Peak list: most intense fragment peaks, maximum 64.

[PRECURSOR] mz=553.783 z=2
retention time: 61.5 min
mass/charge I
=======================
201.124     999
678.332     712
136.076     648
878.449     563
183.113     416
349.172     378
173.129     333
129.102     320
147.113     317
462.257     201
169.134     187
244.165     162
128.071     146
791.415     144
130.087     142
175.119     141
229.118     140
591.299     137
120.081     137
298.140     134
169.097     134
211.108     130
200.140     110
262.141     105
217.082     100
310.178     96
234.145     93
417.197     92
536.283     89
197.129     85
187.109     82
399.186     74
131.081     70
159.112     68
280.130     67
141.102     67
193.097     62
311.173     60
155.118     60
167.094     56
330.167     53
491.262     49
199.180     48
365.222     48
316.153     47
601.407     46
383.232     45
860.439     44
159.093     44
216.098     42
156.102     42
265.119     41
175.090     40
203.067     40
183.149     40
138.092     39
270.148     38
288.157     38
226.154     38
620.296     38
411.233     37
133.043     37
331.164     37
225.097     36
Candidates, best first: {"EVSLSEISDK": "near certain"}
Calculated mass: 1105.5503 Da; Share of listed intensity explained: 57%; Bonds covered: 8 of 9; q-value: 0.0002; Protein match: Gelsolin-like domain-containing protein (A0A8R1WEF7); Location: 253-262; Protein's organism: Bombyx mori; Observed mass: 1105.551 Da; Residues the ladder does not order: E1-V2
Peak labels: a2 = 201.12; y6 = 678.33; y8 = 878.45; y3 = 349.17; y1-H2O = 129.10; y1 = 147.11; y4 = 462.26; y7 = 791.42; y1-NH3 = 130.09; b2 = 229.12; y5 = 591.30; b3-H2O = 298.14; int(VS-H2O) = 169.10; b2-H2O = 211.11; y2 = 262.14; int(SE) = 217.08; int(SLSE) = 417.20; int(VS) = 187.11; int(VS-CO) = 159.11; int(LSE) = 330.17; b3 = 316.15; y8-H2O = 860.44; int(SD) = 203.07; a3 = 288.16; y3-H2O = 331.16

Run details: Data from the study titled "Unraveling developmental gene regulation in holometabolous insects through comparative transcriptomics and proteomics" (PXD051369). The sample under study is from Bombyx mori. Conditions of this sample: material: whole animal; time: egg, freshly laid (white); stage: egg. Protein digestion was performed with trypsin. The measurements used Orbitrap Exploris 480 as the mass spectrometer and HCD for fragmentation.